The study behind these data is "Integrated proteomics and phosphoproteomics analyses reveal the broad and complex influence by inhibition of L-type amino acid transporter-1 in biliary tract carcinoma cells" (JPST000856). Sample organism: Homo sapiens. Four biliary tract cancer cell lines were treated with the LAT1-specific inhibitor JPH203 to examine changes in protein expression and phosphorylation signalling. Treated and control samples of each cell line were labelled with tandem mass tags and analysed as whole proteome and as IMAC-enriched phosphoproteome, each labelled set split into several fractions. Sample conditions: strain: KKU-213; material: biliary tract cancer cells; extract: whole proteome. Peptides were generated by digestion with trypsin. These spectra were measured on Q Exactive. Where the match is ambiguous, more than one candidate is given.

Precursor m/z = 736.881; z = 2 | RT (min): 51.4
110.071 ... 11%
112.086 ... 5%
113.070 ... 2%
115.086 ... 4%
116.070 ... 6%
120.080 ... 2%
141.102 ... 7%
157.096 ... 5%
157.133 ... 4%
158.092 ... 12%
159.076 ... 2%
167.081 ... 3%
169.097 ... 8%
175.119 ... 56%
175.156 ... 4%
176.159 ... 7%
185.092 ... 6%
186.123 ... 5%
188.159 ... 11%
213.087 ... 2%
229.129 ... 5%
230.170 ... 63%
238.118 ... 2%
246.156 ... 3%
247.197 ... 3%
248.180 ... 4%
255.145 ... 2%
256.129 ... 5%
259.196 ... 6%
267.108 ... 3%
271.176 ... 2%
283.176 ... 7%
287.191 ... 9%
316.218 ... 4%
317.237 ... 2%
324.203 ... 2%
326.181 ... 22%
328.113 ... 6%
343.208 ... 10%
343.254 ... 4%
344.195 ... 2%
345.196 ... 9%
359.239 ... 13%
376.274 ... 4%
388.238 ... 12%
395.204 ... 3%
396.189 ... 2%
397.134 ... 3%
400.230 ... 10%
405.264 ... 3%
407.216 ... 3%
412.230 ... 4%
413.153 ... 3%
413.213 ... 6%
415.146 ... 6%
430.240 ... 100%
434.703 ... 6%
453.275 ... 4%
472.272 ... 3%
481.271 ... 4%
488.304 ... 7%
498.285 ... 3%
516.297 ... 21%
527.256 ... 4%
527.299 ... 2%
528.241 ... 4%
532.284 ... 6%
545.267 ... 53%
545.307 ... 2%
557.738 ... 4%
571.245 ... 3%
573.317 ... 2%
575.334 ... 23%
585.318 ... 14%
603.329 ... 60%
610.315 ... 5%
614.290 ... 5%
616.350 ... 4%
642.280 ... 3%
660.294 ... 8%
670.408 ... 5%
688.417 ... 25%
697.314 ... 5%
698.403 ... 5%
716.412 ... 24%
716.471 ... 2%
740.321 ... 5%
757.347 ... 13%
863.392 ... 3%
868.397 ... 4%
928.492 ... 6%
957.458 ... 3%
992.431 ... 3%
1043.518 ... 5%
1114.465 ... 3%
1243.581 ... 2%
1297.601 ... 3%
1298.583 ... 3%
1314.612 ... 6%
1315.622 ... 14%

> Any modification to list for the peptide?
Yes, a TMT 6/10/11-plex tag on the N-terminus and deamidation on N7.

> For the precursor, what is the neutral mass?
Neutral mass = 2 × (m/z − 1.00728) = 1471.747 Da.

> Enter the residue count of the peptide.
Residues: 12.

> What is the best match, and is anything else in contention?
  (tmt)-GTQSIPN(deam)DSPAR	99%

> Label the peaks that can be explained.
430.240 = y4; 230.170 = tag ion; 603.329 = b4; 175.119 = y1; 545.267 = y5; 688.417 = a5; 716.412 = b5; 575.334 = a4; 326.181 = y3-NH3; 516.297 = b3; 585.318 = b4-H2O; 757.347 = y7; 388.238 = b2; 158.092 = y1-NH3; 343.208 = y3; 287.191 = b1; 169.097 = int PA; 660.294 = y6; 141.102 = int PA-CO; 488.304 = a3; 415.146 = int PN(deam)DS; 413.213 = y4-NH3; 928.492 = b7; 328.113 = int PN(deam)D; 185.092 = int SP; 259.196 = a1; 1043.518 = b8; 157.096 = int SP-CO; 229.129 = y2-NH3; 112.086 = R-NH3 immonium; 256.129 = int SPA; 698.403 = b5-H2O; 740.321 = y7-NH3; 412.230 = y4-H2O; 527.256 = y5-H2O; 528.241 = y5-NH3; 957.458 = y9; 498.285 = b3-H2O; 167.081 = int SP-H2O; 642.280 = y6-H2O; 246.156 = y2; 238.118 = int SPA-H2O; 213.087 = int PN(deam)